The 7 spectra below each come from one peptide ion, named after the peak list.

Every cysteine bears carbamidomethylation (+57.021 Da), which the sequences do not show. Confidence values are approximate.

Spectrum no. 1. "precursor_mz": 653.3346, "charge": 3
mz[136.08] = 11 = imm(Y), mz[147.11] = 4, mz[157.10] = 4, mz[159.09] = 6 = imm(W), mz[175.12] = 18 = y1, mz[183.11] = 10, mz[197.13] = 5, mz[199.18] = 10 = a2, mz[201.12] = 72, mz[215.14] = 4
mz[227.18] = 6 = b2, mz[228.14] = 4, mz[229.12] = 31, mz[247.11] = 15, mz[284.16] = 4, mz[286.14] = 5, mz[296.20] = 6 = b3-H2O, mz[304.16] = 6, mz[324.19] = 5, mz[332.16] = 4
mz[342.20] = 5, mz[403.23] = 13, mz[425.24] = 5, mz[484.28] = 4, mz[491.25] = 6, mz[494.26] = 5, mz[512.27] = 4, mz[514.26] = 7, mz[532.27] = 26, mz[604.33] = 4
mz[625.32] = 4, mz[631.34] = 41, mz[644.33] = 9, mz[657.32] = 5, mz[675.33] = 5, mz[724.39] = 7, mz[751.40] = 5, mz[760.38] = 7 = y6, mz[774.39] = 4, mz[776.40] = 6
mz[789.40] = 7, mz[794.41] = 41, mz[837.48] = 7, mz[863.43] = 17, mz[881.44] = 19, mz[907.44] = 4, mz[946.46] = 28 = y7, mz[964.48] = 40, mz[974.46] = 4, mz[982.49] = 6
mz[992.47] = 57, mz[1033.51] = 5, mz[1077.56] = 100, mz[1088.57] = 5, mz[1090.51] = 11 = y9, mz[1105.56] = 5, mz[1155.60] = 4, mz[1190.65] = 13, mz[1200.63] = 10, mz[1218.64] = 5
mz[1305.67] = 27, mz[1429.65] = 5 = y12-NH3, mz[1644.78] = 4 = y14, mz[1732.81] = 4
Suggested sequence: LLSPTQDIGSWGHEYVR 90%

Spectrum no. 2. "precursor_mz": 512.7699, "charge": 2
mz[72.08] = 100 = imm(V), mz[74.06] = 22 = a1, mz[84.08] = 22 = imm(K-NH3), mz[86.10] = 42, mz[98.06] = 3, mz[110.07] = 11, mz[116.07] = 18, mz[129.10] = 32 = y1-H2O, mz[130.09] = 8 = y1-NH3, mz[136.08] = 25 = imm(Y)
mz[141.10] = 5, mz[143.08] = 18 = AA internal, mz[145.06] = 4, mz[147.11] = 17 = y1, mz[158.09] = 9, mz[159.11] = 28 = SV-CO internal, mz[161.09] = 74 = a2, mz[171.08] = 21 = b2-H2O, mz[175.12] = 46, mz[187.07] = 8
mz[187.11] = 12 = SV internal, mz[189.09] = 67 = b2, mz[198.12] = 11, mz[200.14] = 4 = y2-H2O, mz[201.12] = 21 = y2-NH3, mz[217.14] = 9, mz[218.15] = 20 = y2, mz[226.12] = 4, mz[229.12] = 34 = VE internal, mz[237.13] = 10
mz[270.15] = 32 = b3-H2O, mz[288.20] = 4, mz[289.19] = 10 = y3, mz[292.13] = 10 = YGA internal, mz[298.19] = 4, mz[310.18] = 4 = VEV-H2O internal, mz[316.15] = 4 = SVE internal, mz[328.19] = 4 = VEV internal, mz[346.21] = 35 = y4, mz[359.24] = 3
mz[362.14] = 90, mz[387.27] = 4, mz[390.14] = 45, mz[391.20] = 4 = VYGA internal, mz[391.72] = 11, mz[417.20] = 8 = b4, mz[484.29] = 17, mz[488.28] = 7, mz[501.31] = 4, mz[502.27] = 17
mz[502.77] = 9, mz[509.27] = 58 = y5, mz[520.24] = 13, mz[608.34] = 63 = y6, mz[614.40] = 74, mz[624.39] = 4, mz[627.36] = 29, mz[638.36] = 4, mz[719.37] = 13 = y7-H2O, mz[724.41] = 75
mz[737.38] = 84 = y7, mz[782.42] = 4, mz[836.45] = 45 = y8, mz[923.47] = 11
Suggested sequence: TSVEVYGAAK 99%

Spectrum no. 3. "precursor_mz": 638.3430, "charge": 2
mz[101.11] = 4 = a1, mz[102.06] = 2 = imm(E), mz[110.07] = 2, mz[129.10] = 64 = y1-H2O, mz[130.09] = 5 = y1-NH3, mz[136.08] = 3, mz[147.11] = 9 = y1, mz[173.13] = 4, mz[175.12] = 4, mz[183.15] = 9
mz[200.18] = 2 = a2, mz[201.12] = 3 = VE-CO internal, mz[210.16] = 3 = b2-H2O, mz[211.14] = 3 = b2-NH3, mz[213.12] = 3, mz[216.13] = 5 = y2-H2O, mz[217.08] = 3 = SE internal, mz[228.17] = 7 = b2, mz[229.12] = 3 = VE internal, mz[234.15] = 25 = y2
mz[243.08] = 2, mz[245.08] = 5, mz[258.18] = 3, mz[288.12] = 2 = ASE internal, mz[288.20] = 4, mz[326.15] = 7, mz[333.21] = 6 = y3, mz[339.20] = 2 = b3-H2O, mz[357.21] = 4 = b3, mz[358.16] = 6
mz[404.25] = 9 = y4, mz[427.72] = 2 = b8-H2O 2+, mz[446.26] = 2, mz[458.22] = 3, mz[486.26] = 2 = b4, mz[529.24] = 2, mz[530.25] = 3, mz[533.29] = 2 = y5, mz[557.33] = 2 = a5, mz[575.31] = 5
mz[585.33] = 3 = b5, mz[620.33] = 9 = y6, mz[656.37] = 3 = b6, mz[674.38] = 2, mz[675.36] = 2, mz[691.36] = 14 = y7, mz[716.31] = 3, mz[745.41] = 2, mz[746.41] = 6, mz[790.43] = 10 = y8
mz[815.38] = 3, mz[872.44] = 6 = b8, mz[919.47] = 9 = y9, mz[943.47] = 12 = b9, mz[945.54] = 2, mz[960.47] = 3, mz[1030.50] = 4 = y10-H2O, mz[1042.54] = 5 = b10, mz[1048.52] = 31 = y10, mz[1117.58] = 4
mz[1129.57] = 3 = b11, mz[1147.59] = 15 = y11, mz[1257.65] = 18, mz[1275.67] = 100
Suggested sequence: KVEEVASEAVSK 99%

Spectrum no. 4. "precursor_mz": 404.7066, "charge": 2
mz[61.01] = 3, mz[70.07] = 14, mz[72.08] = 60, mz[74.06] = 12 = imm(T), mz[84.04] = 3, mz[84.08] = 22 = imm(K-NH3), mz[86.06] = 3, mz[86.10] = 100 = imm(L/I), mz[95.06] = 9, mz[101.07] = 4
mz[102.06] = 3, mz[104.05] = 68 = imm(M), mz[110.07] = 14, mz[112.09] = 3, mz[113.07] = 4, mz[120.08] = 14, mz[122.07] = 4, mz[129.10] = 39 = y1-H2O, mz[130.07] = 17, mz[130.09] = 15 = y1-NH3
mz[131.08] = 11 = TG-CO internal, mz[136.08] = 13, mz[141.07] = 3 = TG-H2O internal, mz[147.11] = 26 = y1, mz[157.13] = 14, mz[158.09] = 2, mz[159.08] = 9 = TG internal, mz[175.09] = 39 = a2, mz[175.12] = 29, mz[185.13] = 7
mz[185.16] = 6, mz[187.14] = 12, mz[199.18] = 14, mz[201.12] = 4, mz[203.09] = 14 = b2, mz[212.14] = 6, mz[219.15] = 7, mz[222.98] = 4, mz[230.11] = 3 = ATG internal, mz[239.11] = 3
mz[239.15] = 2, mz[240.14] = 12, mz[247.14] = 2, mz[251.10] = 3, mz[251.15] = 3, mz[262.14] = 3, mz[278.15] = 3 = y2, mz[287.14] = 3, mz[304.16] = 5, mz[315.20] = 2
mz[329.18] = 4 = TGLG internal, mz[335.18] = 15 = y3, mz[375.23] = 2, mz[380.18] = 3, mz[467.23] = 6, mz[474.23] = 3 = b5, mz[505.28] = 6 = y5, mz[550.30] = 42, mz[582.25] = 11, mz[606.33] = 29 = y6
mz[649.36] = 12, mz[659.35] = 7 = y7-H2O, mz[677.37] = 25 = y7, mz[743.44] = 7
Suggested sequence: MATGLGMK 99%

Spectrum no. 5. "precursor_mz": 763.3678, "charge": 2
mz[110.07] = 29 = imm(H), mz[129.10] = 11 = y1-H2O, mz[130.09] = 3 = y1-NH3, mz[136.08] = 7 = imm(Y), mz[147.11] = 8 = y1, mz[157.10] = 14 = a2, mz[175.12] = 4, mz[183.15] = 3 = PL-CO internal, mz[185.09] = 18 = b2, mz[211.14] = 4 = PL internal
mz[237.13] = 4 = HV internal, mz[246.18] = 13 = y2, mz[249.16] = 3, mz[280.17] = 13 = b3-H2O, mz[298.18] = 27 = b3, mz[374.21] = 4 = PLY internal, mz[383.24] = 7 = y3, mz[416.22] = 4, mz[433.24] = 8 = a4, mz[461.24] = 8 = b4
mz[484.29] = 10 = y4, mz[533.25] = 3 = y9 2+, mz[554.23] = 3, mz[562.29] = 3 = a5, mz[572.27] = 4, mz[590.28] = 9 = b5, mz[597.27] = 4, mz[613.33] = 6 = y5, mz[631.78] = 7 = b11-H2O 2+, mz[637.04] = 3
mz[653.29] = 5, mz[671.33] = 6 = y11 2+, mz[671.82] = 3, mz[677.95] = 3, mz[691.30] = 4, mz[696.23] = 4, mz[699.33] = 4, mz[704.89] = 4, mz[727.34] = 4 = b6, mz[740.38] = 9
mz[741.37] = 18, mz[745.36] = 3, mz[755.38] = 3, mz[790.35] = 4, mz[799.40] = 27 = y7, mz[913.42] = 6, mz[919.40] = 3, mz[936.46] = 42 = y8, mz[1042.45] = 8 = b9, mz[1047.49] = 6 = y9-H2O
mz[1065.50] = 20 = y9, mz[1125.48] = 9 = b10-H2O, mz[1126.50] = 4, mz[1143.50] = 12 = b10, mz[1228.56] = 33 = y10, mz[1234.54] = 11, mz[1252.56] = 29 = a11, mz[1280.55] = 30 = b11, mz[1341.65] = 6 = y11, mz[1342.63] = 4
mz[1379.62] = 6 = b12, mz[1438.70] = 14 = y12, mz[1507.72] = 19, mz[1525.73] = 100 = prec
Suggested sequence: SPLYEHGEETHVK 99%

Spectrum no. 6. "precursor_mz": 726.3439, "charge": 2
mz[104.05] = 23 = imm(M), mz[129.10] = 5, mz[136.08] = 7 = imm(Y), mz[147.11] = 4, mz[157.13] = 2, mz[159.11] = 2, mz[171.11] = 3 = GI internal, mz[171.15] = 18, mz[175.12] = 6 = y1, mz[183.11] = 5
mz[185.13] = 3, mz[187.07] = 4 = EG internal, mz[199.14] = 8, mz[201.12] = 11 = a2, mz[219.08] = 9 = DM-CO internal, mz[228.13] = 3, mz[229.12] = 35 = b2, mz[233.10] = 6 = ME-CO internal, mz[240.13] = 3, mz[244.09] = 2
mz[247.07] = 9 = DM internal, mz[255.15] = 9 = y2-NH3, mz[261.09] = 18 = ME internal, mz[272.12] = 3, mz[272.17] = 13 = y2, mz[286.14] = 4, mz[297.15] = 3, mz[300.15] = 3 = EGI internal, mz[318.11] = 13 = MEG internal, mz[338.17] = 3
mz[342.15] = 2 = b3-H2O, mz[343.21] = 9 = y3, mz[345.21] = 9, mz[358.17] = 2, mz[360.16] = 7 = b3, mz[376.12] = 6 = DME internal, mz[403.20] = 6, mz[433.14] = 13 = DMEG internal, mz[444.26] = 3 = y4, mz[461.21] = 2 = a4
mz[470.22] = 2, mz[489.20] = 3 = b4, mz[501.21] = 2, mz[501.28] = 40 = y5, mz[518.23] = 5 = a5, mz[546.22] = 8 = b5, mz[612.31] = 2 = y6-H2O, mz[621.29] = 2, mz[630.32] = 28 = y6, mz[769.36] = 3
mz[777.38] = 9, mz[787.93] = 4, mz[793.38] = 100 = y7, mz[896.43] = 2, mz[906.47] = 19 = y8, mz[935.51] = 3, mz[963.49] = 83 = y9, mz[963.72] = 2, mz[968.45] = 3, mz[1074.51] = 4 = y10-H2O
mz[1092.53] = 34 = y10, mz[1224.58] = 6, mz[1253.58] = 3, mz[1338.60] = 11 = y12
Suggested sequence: IDMEGIYEGTAPR 99%

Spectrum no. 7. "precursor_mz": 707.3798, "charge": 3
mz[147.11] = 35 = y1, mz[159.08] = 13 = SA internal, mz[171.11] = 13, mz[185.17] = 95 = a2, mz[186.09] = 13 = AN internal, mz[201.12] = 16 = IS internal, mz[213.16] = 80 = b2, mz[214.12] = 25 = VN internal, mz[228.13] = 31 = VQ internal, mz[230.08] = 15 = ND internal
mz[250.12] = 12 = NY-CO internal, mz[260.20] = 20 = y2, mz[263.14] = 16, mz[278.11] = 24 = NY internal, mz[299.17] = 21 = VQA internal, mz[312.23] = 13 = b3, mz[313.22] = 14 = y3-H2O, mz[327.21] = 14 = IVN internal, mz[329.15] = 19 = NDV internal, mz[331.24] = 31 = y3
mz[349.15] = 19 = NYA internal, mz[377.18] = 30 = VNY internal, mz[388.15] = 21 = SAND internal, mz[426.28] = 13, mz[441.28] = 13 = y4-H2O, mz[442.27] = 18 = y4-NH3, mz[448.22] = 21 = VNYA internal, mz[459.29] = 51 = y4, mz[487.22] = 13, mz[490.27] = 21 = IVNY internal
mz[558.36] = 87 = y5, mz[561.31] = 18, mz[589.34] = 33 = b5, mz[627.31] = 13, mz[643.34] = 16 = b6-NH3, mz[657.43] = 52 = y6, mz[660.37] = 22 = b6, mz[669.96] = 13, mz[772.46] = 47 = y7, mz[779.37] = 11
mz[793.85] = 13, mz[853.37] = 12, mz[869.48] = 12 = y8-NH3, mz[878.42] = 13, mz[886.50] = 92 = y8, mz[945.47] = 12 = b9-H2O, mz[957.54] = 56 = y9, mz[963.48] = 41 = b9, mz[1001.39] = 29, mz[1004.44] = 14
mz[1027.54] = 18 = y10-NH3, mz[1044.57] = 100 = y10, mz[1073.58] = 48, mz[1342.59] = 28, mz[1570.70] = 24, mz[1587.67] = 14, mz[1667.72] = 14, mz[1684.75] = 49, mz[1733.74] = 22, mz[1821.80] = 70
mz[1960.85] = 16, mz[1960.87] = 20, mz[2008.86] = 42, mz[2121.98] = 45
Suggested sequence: VIVNYATSDISANDVVQAIK 99%

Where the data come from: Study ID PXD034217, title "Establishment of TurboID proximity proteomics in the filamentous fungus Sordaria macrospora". This sample is of Sordaria macrospora origin. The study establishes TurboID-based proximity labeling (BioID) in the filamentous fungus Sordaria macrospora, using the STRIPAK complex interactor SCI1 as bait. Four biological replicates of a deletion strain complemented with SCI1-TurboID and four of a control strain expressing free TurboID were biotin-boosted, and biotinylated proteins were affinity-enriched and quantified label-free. Mycelium ground in liquid nitrogen, lysed, SDS-denatured; biotinylated proteins enriched on Strep-Tactin Sepharose, short SDS-PAGE, in-gel trypsin digest, C18 StageTips; nanoLC C18 50 cm, Q Exactive HF, HCD, label-free quantification (MaxQuant). Digestion was done with trypsin. Run on Q Exactive HF. The software merged each recognised isotope cluster into one peak at charge 1.